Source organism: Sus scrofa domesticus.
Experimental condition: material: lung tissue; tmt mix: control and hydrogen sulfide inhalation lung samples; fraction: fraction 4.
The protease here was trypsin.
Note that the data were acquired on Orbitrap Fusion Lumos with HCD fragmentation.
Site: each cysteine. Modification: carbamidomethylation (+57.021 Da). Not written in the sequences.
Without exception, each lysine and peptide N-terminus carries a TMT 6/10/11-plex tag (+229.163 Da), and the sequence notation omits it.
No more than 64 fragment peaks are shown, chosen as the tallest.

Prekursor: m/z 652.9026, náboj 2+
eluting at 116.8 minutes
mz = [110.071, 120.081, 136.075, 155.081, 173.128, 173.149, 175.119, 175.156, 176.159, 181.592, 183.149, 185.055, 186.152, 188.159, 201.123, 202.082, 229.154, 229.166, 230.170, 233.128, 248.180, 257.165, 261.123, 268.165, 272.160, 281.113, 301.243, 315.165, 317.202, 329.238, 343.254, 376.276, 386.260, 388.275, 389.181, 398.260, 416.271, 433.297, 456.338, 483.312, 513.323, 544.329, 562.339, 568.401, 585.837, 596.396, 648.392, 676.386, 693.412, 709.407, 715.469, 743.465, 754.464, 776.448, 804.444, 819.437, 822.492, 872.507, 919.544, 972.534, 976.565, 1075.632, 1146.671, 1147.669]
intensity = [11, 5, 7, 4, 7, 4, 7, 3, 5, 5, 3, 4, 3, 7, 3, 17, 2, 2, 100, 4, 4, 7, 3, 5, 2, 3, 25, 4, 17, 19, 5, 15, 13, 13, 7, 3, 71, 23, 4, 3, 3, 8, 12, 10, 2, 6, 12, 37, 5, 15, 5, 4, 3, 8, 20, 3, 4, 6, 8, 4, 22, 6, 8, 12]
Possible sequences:
* VGPLFEGK: firm
Mods: only the fixed ones; Theoretical neutral mass: 1303.7906 Da; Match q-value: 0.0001; Neutral mass: 1303.791 Da; Residues whose order the peaks leave open: none
Peaks accounted for: y1 at 376.28, y2 at 433.30, y3 at 562.34, y4 at 709.41, y5 at 822.49, y6 at 919.54, y7 at 976.57, b1 at 329.24, b2 at 386.26, b3 at 483.31, b4 at 596.40, b5 at 743.47, b6 at 872.51, y2-NH3 at 416.27, y3-H2O at 544.33, a1 at 301.24, a4 at 568.40, a5 at 715.47, int. GPL at 268.17, imm(F) at 120.08, tag ion at 230.17